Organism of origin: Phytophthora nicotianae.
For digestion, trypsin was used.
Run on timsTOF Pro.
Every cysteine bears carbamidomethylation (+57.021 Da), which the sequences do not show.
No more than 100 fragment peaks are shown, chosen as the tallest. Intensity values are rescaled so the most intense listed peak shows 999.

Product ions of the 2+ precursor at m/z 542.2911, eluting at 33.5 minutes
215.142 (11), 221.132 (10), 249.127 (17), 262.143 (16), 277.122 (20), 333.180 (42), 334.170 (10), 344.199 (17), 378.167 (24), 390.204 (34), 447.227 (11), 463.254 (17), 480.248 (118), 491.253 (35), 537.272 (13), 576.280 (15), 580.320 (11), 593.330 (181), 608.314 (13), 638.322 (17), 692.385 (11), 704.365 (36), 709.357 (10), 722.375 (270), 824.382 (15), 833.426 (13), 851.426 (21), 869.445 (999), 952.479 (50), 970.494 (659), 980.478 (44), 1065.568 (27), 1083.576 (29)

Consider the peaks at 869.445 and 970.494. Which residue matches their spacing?
The spacing comes out at 101.049. That corresponds to threonine (T), residue mass 101.048.

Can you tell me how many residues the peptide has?
The peptide has 9 residues.

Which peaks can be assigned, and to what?
262.143,y2
333.180,y3
480.248,y4
593.330,y5
722.375,y6
869.445,y7
970.494,y8
215.142,b2
491.253,b4
704.365,y6-H2O
851.426,y7-H2O
952.479,y8-H2O
344.199,b3-H2O
1083.576,prec
221.132,internal TF-CO
249.127,internal TF
277.122,internal FE
378.167,internal TFE
390.204,internal FEL
447.227,internal LFAD
537.272,internal FELF

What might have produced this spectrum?
ITFELFADK (confidence 0.99)

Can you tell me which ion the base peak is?
The ion observed at m/z 869.445 is y7. It represents the last 7 residues (FELFADK), charge 1+.